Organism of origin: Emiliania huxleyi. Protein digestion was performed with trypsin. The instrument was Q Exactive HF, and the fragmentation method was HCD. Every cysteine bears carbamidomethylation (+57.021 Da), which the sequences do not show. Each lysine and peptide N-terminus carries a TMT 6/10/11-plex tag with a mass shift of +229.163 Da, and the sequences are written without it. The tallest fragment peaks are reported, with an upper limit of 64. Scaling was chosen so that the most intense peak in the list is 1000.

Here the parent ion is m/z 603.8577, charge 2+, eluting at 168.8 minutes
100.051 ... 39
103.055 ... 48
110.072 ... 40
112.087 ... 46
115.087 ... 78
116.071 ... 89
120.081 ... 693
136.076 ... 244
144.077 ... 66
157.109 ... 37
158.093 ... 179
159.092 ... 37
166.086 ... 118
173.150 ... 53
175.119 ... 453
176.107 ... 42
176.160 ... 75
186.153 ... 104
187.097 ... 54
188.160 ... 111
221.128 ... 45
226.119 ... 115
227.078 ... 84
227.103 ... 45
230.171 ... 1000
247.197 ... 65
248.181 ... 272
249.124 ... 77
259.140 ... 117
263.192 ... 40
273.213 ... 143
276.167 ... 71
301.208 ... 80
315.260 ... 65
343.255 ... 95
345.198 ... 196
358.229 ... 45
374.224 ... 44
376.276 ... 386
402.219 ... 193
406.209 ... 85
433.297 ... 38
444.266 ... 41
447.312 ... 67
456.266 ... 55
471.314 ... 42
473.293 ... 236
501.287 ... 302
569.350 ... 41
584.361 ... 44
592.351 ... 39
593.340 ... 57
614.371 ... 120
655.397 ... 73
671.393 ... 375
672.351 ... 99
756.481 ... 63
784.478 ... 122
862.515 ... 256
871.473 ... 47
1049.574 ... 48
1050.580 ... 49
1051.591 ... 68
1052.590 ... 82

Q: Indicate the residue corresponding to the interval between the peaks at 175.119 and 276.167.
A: gap=101.048; residue=threonine (T); residue mass=101.048

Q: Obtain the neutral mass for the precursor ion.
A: 1205.701 Da; that is (m/z − 1.00728) times 2.

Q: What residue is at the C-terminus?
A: R, that is, arginine.

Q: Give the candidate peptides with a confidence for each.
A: {"DGVIGLFTR": "99%"}

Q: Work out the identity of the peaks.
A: 112.09 is immonium R-NH3; 120.08 is immonium F; 157.11 is y1-H2O; 158.09 is y1-NH3; 175.12 is y1; 221.13 is internal FT-CO; 230.17 is tag ion; 249.12 is internal FT; 259.14 is y2-NH3; 276.17 is y2; 345.20 is b1; 374.22 is a2; 402.22 is b2; 406.21 is y3-NH3; 473.29 is a3; 501.29 is b3; 593.34 is y5; 614.37 is b4; 671.39 is b5; 756.48 is a6; 784.48 is b6; 862.52 is y8

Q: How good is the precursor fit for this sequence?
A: Expected m/z 603.8558; deviation +3.1 ppm.

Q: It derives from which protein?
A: Mitochondrial carrier protein (EHUX00137_LOCUS28050, A0A7S3SW60), residues 345 to 353 (shared; other genes: 1).

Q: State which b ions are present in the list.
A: b1, b2, b3, b4, b5 and b6.